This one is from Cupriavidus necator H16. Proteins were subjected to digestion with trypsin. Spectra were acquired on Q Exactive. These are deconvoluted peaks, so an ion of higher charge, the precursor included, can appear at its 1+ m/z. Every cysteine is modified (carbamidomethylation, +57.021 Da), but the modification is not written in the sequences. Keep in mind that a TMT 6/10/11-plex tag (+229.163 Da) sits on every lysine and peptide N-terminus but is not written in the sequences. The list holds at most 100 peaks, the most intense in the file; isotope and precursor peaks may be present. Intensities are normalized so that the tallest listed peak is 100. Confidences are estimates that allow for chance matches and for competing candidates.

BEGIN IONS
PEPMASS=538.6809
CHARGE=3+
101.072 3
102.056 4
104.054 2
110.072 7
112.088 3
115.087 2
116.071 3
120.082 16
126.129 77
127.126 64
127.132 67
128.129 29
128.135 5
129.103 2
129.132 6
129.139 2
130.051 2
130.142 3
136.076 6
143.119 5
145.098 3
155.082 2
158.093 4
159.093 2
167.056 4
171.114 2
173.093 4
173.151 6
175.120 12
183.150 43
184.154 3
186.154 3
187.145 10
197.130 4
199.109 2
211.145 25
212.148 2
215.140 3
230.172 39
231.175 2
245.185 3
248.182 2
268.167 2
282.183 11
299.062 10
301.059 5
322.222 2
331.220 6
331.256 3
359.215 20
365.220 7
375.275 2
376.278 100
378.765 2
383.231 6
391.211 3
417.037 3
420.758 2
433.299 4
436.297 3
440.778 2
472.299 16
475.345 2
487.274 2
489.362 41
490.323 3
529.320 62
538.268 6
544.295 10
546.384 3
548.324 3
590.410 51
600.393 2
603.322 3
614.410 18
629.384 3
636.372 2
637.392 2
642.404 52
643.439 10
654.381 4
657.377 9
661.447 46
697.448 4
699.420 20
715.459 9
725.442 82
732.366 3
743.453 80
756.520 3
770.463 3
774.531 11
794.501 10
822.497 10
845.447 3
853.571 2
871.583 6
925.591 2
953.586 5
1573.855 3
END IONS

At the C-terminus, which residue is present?
Lysine (K)

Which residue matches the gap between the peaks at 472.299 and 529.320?
The gap equals 57.021 and corresponds to glycine (G), which has a residue mass of 57.021.

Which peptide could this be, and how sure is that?
ELGLTPLATIK [0.99]

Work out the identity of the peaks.
102.056 E immonium | 126.129 reporter ion | 127.126 reporter ion | 127.132 reporter ion | 128.129 reporter ion | 128.135 reporter ion | 129.132 reporter ion | 129.139 reporter ion | 130.142 reporter ion | 143.119 int. LG-CO | 145.098 int. AT-CO | 155.082 int. AT-H2O | 171.114 int. LG | 173.093 int. AT | 183.150 int. PL-CO | 184.154 int. PL-CO iso1 | 187.145 int. LT-CO | 197.130 int. LT-H2O | 199.109 int. TP | 211.145 int. PL | 212.148 int. PL iso1 | 215.140 int. LT | 230.172 whole tag | 231.175 whole tag iso1 | 245.185 y2(2+) | 282.183 int. PLA | 322.222 y4-H2O(2+) | 331.220 a1 | 359.215 b1 | 376.278 y1 | 378.765 y5-H2O(2+) | 383.231 int. TPLA | 436.297 y6(2+) | 472.299 b2 | 489.362 y2 | 529.320 b3 | 590.410 y3 | 614.410 a4 | 642.404 b4 | 643.439 y4-H2O | 661.447 y4 | 715.459 a5 | 725.442 b5-H2O | 743.453 b5 | 756.520 y5-H2O | 774.531 y5 | 822.497 b6-H2O | 853.571 y6-H2O | 871.583 y6 | 925.591 a7 | 953.586 b7

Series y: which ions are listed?
y1, y2, y3, y4, y5 and y6.

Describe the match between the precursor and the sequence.
Theory gives m/z 538.6796; the error is then +2.4 ppm.

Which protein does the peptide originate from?
Acetyl-CoA acetyltransferase (phaA, P14611), residues 267 to 277.

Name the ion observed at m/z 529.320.
Peak at m/z 529.320, assigned b3: the first 3 residues (ELG), charge 1+.